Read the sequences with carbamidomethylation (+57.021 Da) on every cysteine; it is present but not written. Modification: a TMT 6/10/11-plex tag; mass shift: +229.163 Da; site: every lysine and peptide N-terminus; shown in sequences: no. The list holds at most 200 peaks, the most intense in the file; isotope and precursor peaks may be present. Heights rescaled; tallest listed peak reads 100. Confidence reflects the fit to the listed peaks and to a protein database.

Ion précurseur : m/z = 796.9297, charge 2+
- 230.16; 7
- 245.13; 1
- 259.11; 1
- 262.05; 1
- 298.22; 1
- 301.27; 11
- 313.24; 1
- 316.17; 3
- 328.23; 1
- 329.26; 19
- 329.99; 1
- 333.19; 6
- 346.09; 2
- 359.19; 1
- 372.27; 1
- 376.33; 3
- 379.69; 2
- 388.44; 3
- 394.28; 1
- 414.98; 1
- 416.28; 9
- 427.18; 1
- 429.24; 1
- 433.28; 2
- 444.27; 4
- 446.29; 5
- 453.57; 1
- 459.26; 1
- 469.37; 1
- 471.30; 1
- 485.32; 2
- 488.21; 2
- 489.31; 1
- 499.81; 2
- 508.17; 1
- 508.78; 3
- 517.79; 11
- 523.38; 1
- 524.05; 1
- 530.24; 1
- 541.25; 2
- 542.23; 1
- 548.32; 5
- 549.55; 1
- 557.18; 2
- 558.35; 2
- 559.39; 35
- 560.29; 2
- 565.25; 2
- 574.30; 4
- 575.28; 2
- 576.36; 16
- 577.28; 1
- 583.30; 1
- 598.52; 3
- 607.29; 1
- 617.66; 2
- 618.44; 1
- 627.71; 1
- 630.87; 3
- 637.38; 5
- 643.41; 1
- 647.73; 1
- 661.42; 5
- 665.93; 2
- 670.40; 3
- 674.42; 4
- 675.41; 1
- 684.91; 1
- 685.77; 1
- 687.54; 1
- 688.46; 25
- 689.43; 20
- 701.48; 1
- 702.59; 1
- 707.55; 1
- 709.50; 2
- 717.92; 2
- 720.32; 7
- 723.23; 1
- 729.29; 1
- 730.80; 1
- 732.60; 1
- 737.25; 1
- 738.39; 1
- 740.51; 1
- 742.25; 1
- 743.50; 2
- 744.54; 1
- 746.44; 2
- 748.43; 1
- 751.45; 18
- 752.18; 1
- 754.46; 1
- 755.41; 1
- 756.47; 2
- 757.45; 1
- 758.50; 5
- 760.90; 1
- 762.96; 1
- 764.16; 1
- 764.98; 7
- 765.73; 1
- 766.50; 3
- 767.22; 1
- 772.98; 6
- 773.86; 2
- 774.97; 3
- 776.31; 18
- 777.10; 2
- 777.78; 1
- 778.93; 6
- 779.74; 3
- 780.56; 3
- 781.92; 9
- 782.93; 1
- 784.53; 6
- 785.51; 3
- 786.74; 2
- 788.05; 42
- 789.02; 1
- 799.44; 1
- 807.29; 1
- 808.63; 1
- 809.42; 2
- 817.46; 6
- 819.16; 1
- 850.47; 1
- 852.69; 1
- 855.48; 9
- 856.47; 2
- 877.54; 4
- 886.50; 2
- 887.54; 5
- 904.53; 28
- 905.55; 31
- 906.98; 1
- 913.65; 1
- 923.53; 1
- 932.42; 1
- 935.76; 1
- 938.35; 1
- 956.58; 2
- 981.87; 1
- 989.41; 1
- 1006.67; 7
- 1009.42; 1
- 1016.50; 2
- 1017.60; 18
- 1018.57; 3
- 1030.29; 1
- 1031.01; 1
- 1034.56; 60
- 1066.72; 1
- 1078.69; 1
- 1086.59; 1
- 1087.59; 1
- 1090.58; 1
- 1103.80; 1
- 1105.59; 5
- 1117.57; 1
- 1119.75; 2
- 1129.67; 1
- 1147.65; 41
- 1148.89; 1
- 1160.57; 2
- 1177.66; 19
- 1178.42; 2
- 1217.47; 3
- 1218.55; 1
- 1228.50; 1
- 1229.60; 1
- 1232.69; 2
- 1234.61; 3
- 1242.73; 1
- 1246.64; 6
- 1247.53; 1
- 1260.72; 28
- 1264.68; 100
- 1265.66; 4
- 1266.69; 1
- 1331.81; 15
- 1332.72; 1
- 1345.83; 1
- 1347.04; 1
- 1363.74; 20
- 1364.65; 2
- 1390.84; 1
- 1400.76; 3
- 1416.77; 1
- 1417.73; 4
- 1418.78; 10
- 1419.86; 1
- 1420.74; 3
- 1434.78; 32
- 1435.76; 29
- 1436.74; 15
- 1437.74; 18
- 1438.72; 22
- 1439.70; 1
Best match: VSCLSEELIASR (0.99)
Elemental formula: C64[13C]4H118N17[15N]O23S | Precursor error: +0.4 ppm | Share of listed intensity explained: 59% | Backbone bonds with an ion: 11 of 11 | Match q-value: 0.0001 | Source protein: Protein-associating with the carboxyl-terminal domain of ezrin (SCYL3, Q8IZE3) | Measured neutral mass: 1591.845 Da
Peak assignments: 301.27 a(1)+, 316.17 y(3)-NH3+, 329.26 b(1)+, 333.19 y(3)+, 388.44 a(2)+, 416.28 b(2)+, 446.29 y(4)+, 548.32 a(3)+, 558.35 b(3)-H2O+, 559.39 y(5)+, 560.29 y(5)+ M+1, 576.36 b(3)+, 577.28 b(3)+ M+1, 661.42 a(4)+, 670.40 y(6)-H2O+, 688.46 y(6)+, 689.43 b(4)+, 758.50 b(5)-H2O+, 776.31 b(5)+, 788.05 prec-H2O++, 817.46 y(7)+, 877.54 a(6)+, 886.50 y(8)-H2O+, 904.53 y(8)+, 905.55 b(6)+, 1016.50 b(7)-H2O+, 1017.60 y(9)+, 1018.57 y(9)+ M+1, 1034.56 b(7)+, 1147.65 b(8)+, 1177.66 y(10)+, 1246.64 y(11)-H2O+, 1247.53 y(11)-H2O+ M+1, 1260.72 b(9)+, 1264.68 y(11)+, 1265.66 y(11)+ M+1, 1331.81 b(10)+, 1332.72 b(10)+ M+1, 1400.76 b(11)-H2O+, 1418.78 b(11)+, 1419.86 b(11)+ M+1

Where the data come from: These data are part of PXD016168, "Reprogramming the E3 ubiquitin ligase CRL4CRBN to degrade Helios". Sample: Homo sapiens. Experimental condition: run type: fraction series; strain: Jurkat; material: cells; health: T-cell acute lymphoblastic leukemia cell line; time: 4 hours; tmt channels: vehicle (DMSO) x3, ALV1 1 µM, ALV2 1 µM; fraction: 8. Peptides were produced with trypsin as the protease. The peptide ions were fragmented by CID; the mass spectrometer was Orbitrap Fusion Lumos. Fragments were measured at unit resolution, so match them within 0.5 m/z.